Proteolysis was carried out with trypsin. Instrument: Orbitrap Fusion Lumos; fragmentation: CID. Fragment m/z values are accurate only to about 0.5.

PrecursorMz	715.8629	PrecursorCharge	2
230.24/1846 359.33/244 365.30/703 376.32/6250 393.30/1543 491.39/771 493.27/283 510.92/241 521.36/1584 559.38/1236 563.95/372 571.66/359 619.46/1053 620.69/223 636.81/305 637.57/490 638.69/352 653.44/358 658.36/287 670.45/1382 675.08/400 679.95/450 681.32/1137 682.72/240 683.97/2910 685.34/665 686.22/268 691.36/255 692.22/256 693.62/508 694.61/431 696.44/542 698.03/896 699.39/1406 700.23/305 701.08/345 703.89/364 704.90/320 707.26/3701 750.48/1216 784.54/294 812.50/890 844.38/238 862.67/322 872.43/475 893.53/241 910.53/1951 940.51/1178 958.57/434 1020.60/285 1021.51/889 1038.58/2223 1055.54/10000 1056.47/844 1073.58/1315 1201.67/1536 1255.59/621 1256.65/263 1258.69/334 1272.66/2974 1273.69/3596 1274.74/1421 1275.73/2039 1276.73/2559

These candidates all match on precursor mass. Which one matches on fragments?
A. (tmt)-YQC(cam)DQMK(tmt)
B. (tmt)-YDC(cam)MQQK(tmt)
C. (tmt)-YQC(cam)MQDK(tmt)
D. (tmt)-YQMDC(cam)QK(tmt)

Option C. Matched b and y ion counts: 8 for A, 4 for B, 12 for C and 6 for D.

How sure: 0.99
Marked peaks: 359.33 y1-NH3, 365.30 a1, 376.32 y1, 393.30 b1, 491.39 y2, 521.36 b2, 619.46 y3, 653.44 a3, 681.32 b3, 707.26 prec-H2O(2+), 750.48 y4, 784.54 a4, 812.50 b4, 893.53 y5-NH3, 910.53 y5, 940.51 b5, 1020.60 y6-H2O, 1021.51 y6-NH3, 1038.58 y6, 1055.54 b6, 1056.47 b6 isotope